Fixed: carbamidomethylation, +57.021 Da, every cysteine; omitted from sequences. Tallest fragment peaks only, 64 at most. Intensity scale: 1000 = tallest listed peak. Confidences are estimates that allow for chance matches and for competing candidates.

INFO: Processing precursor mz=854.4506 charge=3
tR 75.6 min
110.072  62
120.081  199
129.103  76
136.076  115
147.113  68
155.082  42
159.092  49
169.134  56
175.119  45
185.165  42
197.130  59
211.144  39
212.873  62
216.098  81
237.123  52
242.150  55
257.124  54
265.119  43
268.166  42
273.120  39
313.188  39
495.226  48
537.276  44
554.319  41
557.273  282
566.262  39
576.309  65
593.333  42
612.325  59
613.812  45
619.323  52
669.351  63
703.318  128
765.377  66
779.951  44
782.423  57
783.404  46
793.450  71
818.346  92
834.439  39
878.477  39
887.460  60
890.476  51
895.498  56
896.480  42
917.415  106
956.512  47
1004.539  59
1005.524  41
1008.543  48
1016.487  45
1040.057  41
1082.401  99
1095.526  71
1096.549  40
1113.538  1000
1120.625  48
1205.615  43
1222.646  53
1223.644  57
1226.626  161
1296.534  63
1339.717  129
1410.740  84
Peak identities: 147.11 = y1 +K; 495.23 = y4 +TCS; 566.26 = y5 +A; 703.32 = y6 +H; 818.35 = y7 +D; 917.42 = y8 +V; 1016.49 = y9 +V; 1113.54 = y10 +P; 557.27 = y10 2+; 1226.63 = y11 +L; 613.81 = y11 2+; 1339.72 = y12 +L; 1410.74 = y13 +A; 890.48 = y16 2+ +LQQ; 1004.54 = y18 2+ +DI; 1040.06 = y19 2+ +A; 216.10 = b2 +TN; 273.12 = b3 +G; 895.50 = b9; 1222.65 = b12 +QQA; 129.10 = y1-H2O; 1095.53 = y10-H2O; 537.28 = b6-NH3; 765.38 = b8-NH3; 878.48 = b9-NH3; 1005.52 = b10-H2O; 1205.62 = b12-NH3; 155.08 = internal-GP; 169.13 = internal-PV-CO; 197.13 = internal-PV; 211.14 = internal-PL; 242.15 = internal-LQ; 257.12 = internal-QQ; 268.17 = internal-GPL; 313.19 = internal-QAL; 619.32 = internal-PVVDHA; 110.07 = imm H; 1223.64 = b12 M+1
Proposed sequence: TNGPLADILQQALLPVVDHATCSK (prob. 99%)
PTMs: only the fixed ones | Molecular formula: C111H185N31O36S | Intensity explained: 69% | Backbone bonds with an ion: 17 of 23 | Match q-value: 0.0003 | Precursor neutral mass: 2560.330 Da | Order not shown by the fragments: T1-N2, P4-L5, D7-I8, T21-S23

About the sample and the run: Sample origin: Danio rerio. Sample conditions: material: gastrointestinal tract. The digesting enzyme was trypsin. Peptides were fragmented with HCD and the spectra were recorded on Q Exactive HF.